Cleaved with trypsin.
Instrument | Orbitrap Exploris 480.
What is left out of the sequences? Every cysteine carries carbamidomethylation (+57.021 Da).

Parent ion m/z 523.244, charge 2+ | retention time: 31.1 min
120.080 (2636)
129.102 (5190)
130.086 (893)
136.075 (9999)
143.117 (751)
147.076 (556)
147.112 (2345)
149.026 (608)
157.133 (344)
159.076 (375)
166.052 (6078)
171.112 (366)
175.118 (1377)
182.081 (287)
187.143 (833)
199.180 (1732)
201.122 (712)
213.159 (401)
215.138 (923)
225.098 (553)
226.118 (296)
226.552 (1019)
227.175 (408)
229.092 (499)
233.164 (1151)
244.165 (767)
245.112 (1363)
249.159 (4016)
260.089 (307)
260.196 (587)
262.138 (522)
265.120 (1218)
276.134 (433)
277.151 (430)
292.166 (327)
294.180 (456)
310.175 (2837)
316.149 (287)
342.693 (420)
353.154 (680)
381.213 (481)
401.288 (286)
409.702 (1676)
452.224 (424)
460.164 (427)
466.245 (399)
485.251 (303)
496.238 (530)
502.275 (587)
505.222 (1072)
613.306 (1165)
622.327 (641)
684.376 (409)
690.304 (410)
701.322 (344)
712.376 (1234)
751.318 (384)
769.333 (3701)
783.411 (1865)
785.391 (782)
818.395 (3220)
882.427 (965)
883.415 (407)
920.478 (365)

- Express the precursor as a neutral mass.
  The m/z less the proton mass (1.00728), all multiplied by 2, is 1044.473 Da.

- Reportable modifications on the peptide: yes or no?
  Nope.

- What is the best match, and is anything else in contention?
  YLGTDDAYK (confidence 0.99)

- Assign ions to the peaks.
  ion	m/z
y1-H2O	129.102
y1-NH3	130.086
imm(Y)	136.075
y1	147.112
a2	249.159
b2	277.151
y2-H2O	292.166
y2	310.175
y3	381.213
y4	496.238
y7-H2O	751.318
y7	769.333